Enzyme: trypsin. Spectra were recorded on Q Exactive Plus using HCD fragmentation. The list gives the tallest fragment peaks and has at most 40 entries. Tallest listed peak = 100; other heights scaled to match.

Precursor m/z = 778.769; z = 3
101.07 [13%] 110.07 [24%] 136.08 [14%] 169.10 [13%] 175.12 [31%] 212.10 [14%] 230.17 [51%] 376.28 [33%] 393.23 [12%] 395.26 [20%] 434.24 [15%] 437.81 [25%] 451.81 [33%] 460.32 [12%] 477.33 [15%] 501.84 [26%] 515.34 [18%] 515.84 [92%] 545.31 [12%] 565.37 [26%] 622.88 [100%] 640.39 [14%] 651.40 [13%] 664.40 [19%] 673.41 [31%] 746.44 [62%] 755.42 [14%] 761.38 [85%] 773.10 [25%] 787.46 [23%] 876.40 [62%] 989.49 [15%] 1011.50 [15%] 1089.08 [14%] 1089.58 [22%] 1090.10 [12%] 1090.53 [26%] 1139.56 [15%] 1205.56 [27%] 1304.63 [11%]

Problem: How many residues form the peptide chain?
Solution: It contains 17 residues.

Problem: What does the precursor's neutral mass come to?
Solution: A neutral mass of 2333.285 Da follows from (m/z − 1.00728) × 3.

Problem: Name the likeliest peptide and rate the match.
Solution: (+229.16)-K(+229.16)TTLQVDTLN(+0.98)SELAGER
Confidence: 99%

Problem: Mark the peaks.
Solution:
- imm. Q, 101.07
- y1, 175.12
- intact tag, 230.17
- b3(2+), 395.26
- b4(2+), 451.81
- b5(2+), 515.84
- y5, 545.31
- b6(2+), 565.37
- b7(2+), 622.88
- b8-H2O(2+), 664.40
- b8(2+), 673.41
- y7, 761.38
- precursor-NH3(3+), 773.10
- b10(2+), 787.46
- y8, 876.40
- y9, 989.49
- y10, 1090.53
- y11, 1205.56
- y12, 1304.63

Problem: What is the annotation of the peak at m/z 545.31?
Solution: That peak, m/z 545.31, is y5: the last 5 residues (LAGER), charge 1+.

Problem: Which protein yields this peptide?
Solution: Myosin, heavy chain 10, non-muscle (MYH10, A0A8V1AJQ0), residues 1793 to 1809; number of other genes with the same peptide: 3.